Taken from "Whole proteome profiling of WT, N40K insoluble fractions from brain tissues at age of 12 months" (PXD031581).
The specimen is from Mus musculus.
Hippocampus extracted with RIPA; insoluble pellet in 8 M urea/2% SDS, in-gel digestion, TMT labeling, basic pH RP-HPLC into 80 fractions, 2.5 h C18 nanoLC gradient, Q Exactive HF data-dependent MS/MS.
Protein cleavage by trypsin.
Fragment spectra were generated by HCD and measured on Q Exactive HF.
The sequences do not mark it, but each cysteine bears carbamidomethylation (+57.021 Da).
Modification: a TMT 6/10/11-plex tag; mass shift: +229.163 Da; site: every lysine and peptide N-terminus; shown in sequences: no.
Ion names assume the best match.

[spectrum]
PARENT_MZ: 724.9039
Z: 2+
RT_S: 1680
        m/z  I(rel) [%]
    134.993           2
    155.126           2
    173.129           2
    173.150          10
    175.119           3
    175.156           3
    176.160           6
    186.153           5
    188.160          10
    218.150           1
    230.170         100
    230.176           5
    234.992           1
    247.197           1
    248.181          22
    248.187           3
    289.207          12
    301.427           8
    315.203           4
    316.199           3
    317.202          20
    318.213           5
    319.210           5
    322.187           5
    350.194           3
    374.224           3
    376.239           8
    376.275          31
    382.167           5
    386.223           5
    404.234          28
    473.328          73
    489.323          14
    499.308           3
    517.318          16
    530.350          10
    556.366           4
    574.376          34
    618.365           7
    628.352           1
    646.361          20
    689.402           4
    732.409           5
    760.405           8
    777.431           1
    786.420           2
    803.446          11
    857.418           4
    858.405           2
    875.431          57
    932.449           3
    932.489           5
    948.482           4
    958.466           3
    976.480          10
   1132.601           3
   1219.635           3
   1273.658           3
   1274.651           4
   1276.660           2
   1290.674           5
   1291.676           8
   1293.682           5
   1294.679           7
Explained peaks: 230.17 -> intact tag; 289.21 -> a1; 317.20 -> b1; 376.24 -> a2; 376.28 -> y1; 386.22 -> b2-H2O; 404.23 -> b2; 473.33 -> y2; 489.32 -> a3; 499.31 -> b3-H2O; 517.32 -> b3; 556.37 -> y3-H2O; 574.38 -> y3; 618.37 -> a4; 628.35 -> b4-H2O; 646.36 -> b4; 689.40 -> y4; 732.41 -> a5; 760.41 -> b5; 786.42 -> y5-NH3; 803.45 -> y5; 857.42 -> b6-H2O; 858.41 -> b6-NH3; 875.43 -> b6; 932.49 -> y6; 948.48 -> a7; 958.47 -> b7-H2O; 976.48 -> b7; 1132.60 -> y8
Plausible peptides: {"SSLENDTPK": "99%"}
Modifications: only the fixed ones; Elemental formula: C56[13C]8H107N13[15N]2O22; Precursor mass error: +0.6 ppm; Share of listed intensity explained: 75%; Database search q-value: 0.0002; Measured neutral mass: 1447.793 Da; Residues the ladder does not order: none